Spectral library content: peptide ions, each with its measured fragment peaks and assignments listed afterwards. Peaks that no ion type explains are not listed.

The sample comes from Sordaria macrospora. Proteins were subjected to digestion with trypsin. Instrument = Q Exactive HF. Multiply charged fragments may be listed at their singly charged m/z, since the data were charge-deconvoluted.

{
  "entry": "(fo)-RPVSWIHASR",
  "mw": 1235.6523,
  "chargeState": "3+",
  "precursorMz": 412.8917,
  "peak_list": [[86.097, 612, "immonium L/I"], [110.072, 645, "immonium H"], [112.087, 51, "immonium R-NH3"], [158.093, 62, "y1-NH3"], [159.077, 35, "int. AS"], [159.092, 531, "immonium W"], [169.134, 63, "int. PV-CO"], [175.119, 326, "y1"], [181.109, 42, "int. HA-CO"], [185.105, 150, "b1"], [197.129, 31, "int. PV"], [209.104, 177, "int. HA"], [226.120, 15, "b4-NH3 2+"], [235.628, 641, "y4 2+"], [245.125, 26, "y2-NH3"], [251.151, 42, "int. IH"], [262.152, 127, "y2"], [292.168, 55, "y5 2+"], [333.189, 702, "y3"], [363.219, 437, "b3-H2O"], [381.226, 101, "b3"], [440.262, 80, "a4"], [450.246, 92, "b4-H2O"], [453.223, 74, "y4-NH3"], [468.258, 438, "b4"], [470.248, 1000, "y4"], [583.333, 159, "y5"], [739.426, 268, "a6"], [767.423, 237, "b6"], [856.441, 47, "y7"]]
}
Confidence: 85%